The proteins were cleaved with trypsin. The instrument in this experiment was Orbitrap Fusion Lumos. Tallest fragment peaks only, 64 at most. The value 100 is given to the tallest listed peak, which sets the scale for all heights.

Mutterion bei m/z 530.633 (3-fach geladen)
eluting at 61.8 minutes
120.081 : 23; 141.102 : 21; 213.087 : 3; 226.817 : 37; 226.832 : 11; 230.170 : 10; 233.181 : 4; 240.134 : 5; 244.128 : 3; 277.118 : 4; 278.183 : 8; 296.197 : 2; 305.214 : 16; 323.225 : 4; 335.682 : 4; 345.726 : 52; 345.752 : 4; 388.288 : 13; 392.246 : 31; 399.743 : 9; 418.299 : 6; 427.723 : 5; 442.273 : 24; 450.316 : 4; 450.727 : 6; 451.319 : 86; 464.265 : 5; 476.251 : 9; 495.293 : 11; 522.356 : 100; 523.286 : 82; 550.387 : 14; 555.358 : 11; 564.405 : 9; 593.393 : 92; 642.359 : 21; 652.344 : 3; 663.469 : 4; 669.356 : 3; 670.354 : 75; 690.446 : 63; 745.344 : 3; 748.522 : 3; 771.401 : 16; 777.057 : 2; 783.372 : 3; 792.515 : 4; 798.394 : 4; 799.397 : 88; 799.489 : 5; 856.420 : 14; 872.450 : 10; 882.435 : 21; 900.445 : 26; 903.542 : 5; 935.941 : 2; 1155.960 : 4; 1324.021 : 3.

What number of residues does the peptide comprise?
It has 9 residues.

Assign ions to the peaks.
{"imm F": 120.081, "internal PAA": 240.134, "internal FE": 277.118, "intact tag": 305.214, "y4++": 345.726, "b1": 392.246, "y1": 451.319, "a2": 495.293, "y2": 522.356, "b2": 523.286, "y3": 593.393, "a3": 642.359, "b3-H2O": 652.344, "b3": 670.354, "y4": 690.446, "a4": 771.401, "b4": 799.397, "a5": 872.450, "b5-H2O": 882.435, "b5": 900.445}

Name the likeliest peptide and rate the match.
(tmtpro)-SMFETPAAK(tmtpro)
Certainty: 99%